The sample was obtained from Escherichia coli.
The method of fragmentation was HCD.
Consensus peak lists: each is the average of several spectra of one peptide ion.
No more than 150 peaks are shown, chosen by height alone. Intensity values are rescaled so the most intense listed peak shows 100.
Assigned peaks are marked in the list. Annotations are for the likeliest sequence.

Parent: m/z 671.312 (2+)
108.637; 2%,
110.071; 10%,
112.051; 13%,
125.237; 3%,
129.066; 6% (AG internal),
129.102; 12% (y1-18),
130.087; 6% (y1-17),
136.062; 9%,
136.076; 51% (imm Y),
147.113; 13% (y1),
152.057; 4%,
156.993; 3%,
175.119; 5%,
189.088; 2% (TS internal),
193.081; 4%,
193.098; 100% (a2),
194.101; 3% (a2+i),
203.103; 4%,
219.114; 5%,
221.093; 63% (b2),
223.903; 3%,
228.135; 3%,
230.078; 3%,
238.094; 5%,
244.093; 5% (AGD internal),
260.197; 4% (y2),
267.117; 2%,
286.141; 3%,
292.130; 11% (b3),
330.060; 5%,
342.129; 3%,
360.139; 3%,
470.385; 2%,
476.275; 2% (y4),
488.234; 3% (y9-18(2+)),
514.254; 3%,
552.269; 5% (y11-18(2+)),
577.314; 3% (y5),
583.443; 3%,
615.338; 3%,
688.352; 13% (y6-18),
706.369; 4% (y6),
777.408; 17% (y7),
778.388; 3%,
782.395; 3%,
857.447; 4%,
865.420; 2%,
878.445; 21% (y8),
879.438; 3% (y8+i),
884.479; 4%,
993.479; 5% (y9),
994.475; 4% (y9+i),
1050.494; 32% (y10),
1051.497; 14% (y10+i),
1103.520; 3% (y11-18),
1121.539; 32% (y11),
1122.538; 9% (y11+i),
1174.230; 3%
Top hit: GYAGDTAT[+27.9949]TSEIK
How sure: 85%
Other possibilities: GYAGDTATT[+27.9949]SEIK (prob. 10%)
Localization is not certain.
Intensity explained: 78%
Backbone bonds with an ion: 10 of 12
From protein: Osmotically-inducible protein Y (osmY, P0AFH8)
Location: 131-143
Order not fixed by the main ion series: G1-Y2, S10-E11